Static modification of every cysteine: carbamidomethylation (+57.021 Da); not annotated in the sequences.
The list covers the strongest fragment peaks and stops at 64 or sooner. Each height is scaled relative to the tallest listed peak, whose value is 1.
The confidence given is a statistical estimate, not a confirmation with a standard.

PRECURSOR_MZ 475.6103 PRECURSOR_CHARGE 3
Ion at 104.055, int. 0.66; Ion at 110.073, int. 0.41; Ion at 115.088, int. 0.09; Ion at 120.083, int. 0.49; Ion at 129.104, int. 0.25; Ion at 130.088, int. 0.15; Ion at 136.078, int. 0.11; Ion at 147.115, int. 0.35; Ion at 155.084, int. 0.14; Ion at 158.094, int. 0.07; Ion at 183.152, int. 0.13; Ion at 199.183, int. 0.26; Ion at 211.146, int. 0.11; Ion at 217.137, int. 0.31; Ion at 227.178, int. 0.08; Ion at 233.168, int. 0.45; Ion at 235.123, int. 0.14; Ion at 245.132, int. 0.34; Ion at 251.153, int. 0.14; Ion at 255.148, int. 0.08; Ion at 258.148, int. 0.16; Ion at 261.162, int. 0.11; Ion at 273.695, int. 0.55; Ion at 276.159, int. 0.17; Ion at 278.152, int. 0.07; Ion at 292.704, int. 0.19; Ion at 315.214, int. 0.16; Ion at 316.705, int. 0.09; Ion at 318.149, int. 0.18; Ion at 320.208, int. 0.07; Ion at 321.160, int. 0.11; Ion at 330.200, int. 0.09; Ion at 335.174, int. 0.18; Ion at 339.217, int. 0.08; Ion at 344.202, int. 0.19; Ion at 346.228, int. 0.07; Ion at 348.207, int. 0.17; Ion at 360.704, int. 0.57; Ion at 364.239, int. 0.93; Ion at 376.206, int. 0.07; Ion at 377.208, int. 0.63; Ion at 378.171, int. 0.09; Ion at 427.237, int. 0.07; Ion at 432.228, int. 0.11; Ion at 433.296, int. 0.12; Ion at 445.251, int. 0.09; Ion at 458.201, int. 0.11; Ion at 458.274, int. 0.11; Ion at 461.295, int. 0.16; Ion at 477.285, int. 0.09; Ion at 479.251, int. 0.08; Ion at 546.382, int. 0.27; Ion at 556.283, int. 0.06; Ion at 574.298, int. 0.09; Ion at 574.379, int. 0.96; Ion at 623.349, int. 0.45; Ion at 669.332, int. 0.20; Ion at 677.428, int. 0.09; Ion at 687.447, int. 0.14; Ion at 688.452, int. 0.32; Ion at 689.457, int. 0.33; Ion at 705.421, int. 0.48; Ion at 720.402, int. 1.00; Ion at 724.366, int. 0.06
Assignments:
ion	m/z
y1	147.12
y2	276.16
y3	377.21
y5	623.35
y6	720.40
y6(2+)	360.70
b2	227.18
b3	364.24
b4	461.30
b5	574.38
b6	705.42
y1-H2O	129.10
y1-NH3	130.09
y2-H2O	258.15
b3-H2O	346.23
a2	199.18
a4	433.30
a5	546.38
a6	677.43
PI-CO internal	183.15
PI internal	211.15
PF-CO internal	217.14
HP internal	235.12
PF internal	245.13
LH internal	251.15
PFV internal	344.20
LHP internal	348.21
PFVT internal	445.25
HPIM internal	479.25
PFVTE internal	574.30
imm. M	104.06
imm. H	110.07
imm. F	120.08
Interpretation: LLHPIMPFVTEK
Chance of being right: 0.99
Modifications: none; Molecular formula: C68H109N15O16S; Monoisotopic mass: 1423.7897 Da; Share of listed intensity explained: 70%; Backbone bonds with an ion: 9 of 11; Measured neutral mass: 1423.809 Da

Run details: The sample: material: bacterial cells; medium: meat simulation medium; time: exponential growth phase. The digesting enzyme was trypsin. Instrument = Q Exactive HF-X; fragmentation = HCD.